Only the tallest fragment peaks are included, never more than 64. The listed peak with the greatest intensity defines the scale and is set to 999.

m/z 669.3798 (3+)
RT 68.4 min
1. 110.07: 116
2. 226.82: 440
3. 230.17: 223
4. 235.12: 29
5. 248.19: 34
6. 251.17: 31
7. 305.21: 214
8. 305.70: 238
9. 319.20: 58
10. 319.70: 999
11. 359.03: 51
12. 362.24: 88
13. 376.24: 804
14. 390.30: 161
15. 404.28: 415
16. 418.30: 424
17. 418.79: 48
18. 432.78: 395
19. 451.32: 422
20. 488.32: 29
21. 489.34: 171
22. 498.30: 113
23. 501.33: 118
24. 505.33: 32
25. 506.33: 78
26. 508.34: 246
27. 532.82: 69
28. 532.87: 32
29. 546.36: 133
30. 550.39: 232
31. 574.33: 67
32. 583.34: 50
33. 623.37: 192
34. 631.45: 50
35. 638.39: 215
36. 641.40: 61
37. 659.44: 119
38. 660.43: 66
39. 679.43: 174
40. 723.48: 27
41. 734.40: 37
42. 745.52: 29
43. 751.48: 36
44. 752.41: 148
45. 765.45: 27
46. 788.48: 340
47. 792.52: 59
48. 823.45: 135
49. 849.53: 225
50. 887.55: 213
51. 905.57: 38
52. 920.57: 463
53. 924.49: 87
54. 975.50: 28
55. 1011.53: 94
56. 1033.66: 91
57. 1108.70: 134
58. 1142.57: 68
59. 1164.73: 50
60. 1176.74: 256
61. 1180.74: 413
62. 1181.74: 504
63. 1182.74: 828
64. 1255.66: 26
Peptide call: [+304.2071]-VPHLLMSTAEDGK[+304.2071]
Certainty: 99%
PTMs: a TMTpro tag on the N-terminus and a TMTpro tag on K13 | Molecular formula: C76[13C]14H150N18[15N]4O26S | Precursor mass error: +0.6 ppm | Matched intensity: 43% | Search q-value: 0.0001 | Observed mass: 2005.118 Da | Stretches of unproven order: none
Labelled peaks:
1. 110.07: 116 imm. H
2. 226.82: 440 ?
3. 230.17: 223 ?
4. 235.12: 29 PH internal
5. 248.19: 34 ?
6. 251.17: 31 ?
7. 305.21: 214 whole tag
8. 305.70: 238 ?
9. 319.20: 58 ?
10. 319.70: 999 b_3++
11. 359.03: 51 ?
12. 362.24: 88 ?
13. 376.24: 804 b_4++
14. 390.30: 161 ?
15. 404.28: 415 b_1
16. 418.30: 424 ?
17. 418.79: 48 ?
18. 432.78: 395 b_5++
19. 451.32: 422 y_1
20. 488.32: 29 ?
21. 489.34: 171 ?
22. 498.30: 113 b_6++
23. 501.33: 118 b_2
24. 505.33: 32 ?
25. 506.33: 78 ?
26. 508.34: 246 y_2
27. 532.82: 69 b_7-H2O++
28. 532.87: 32 ?
29. 546.36: 133 ?
30. 550.39: 232 ?
31. 574.33: 67 ?
32. 583.34: 50 b_8-H2O++
33. 623.37: 192 y_3
34. 631.45: 50 ?
35. 638.39: 215 b_3
36. 641.40: 61 ?
37. 659.44: 119 ?
38. 660.43: 66 ?
39. 679.43: 174 ?
40. 723.48: 27 a_4
41. 734.40: 37 y_4-H2O
42. 745.52: 29 ?
43. 751.48: 36 b_4
44. 752.41: 148 y_4
45. 765.45: 27 ?
46. 788.48: 340 ?
47. 792.52: 59 ?
48. 823.45: 135 y_5
49. 849.53: 225 ?
50. 887.55: 213 ?
51. 905.57: 38 ?
52. 920.57: 463 ?
53. 924.49: 87 y_6
54. 975.50: 28 ?
55. 1011.53: 94 y_7
56. 1033.66: 91 ?
57. 1108.70: 134 ?
58. 1142.57: 68 y_8
59. 1164.73: 50 ?
60. 1176.74: 256 ?
61. 1180.74: 413 ?
62. 1181.74: 504 ?
63. 1182.74: 828 ?
64. 1255.66: 26 y_9
Probable second peptide in the scan: [+304.2071]-IAGLEVK[+304.2071] [z=2] - b_2 489.34, b_3 546.36, y_2 550.39, b_4 659.44, y_3 679.43, b_5 788.48, y_4 792.52, y_5 849.53, b_6 887.55, y_6 920.57

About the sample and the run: Digested with trypsin. The instrument used was Orbitrap Fusion Lumos.